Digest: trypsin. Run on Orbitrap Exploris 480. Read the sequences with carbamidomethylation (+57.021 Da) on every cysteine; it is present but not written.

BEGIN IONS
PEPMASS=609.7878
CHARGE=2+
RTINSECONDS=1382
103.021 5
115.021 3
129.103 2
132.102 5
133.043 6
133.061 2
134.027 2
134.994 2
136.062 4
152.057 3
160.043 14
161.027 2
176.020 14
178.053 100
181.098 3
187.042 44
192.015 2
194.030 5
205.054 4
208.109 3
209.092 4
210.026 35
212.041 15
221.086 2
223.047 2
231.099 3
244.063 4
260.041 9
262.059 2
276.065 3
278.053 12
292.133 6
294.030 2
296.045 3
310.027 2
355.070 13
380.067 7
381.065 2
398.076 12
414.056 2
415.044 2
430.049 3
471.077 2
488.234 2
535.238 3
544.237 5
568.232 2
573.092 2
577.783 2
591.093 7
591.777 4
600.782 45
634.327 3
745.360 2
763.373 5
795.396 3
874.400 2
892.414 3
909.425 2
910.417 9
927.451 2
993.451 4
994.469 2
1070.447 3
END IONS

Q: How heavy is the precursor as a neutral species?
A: 1217.561 Da [(m/z − 1.00728) × 2].

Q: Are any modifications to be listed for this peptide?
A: None.

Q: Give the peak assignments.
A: 600.782: parent-H2O++, 910.417: b8-NH3, 292.133: y2, 133.043: immonium C(cam), 544.237: b9++, 763.373: y6, 132.102: y1, 993.451: y8, 209.092: b2-NH3, 1070.447: b9-NH3, 634.327: y5, 535.238: b9-H2O++, 795.396: b7-NH3, 208.109: b2-H2O, 892.414: y7, 909.425: b8-H2O, 874.400: y7-H2O, 927.451: b8, 568.232: b5-NH3, 488.234: y8-H2O++, 745.360: y6-H2O

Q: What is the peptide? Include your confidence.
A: QPTEEKVDCI
Estimated confidence: 0.99
Runners-up: n/a

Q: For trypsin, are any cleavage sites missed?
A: 1, after K6.

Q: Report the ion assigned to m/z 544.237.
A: The annotation at m/z 544.237 is b9++, which stands for the first 9 residues (QPTEEKVDC), charge 2+.

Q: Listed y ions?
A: y1, y2, y5, y6, y7 and y8.